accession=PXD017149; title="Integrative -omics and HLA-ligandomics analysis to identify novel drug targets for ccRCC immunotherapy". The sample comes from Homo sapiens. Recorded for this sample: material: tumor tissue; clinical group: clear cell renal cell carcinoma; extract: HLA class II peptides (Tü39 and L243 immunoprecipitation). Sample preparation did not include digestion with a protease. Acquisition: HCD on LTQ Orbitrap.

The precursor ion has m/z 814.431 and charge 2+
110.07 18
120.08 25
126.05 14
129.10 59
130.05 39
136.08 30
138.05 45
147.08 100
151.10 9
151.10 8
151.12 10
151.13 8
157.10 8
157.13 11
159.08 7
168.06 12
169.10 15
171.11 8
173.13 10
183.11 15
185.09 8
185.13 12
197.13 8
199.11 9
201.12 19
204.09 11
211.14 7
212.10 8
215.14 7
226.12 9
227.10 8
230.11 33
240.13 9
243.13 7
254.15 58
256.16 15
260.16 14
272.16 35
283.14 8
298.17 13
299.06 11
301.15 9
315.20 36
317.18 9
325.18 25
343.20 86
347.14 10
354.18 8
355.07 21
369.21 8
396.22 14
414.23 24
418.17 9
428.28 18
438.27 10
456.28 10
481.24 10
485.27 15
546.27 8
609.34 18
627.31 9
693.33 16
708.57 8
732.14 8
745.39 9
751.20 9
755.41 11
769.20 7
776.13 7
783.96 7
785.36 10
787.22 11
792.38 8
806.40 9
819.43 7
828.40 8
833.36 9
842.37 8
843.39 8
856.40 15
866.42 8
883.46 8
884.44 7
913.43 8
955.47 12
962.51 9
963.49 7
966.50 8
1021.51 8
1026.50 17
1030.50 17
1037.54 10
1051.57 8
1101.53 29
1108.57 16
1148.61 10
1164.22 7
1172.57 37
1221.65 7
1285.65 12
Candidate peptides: {"LSAAIAAM(ox)QKFYGLQ": "99%"}
Modified residues: oxidation on M8
Molecular formula: C74H118N18O21S
Calculated mass: 1626.8440 Da
Share of listed intensity explained: 55%
Backbone bonds with an ion: 13 of 14
Source protein: Matrix metalloproteinase-14 (MMP14, P50281)
Location: 61-75
Measured neutral mass: 1626.847 Da
Annotation:
y1 147.08
b4 343.20
b3-H2O 254.15
y1-NH3 130.05
y10 1172.57
a4 315.20
b3 272.16
SAA internal 230.11
Y immonium 136.08
y9 1101.53
b4-H2O 325.18
F immonium 120.08
b2 201.12
a5 428.28
y8 1030.50
y10-CH4SO 1108.57
b2-H2O 183.11
AAI internal 256.16
y2 260.16
AI internal 185.13
y11 1285.65
AI-CO internal 157.13
y6 755.41
a2 173.13
y9-CH4SO 1037.54
b5-H2O 438.27
AM(ox)Q internal 347.14
FYGL internal 481.24
b11 1148.61
b5 456.28
b8 745.39
y5 627.31
y3 317.18
AAM(ox)Q internal 418.17
SAA-H2O internal 212.10
GL internal 171.11
y7 883.46
y8-CH4SO 966.50
y11-CH4SO 1221.65
SA internal 159.08
y2-NH3 243.13